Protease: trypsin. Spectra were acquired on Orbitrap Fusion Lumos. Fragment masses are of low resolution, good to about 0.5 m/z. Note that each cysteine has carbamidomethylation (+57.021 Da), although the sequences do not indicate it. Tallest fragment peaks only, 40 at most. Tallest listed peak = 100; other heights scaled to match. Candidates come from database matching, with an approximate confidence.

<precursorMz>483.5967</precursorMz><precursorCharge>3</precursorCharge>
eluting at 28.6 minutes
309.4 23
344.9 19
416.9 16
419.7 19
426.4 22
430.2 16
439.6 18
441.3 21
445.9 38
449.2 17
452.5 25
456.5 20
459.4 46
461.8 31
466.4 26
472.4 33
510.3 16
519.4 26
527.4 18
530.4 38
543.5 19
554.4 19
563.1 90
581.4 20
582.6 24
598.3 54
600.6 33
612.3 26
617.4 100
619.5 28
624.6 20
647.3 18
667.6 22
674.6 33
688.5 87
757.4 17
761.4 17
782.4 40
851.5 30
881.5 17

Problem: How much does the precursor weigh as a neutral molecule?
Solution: 1447.768 Da, obtained as 3 × (m/z − 1.00728).

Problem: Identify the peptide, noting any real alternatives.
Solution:
1) NPLSDAYASAAIKK [0.99]

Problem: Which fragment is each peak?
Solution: y_4 = 459.4 | y_5 = 530.4 | y_6 = 617.4 | y_6++ = 309.4 | y_7 = 688.5 | y_7++ = 344.9 | y_8 = 851.5 | y_8++ = 426.4 | y_9++ = 461.8 | y_10++ = 519.4 | y_11++ = 563.1 | y_12++ = 619.5 | y_13+++ = 445.9 | b_5 = 527.4 | b_6 = 598.3 | b_7 = 761.4 | b_8++ = 416.9 | y_4-H2O = 441.3 | b_5-NH3 = 510.3

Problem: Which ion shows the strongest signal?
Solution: That peak, m/z 617.4, is y_6: the last 6 residues (SAAIKK), charge 1+.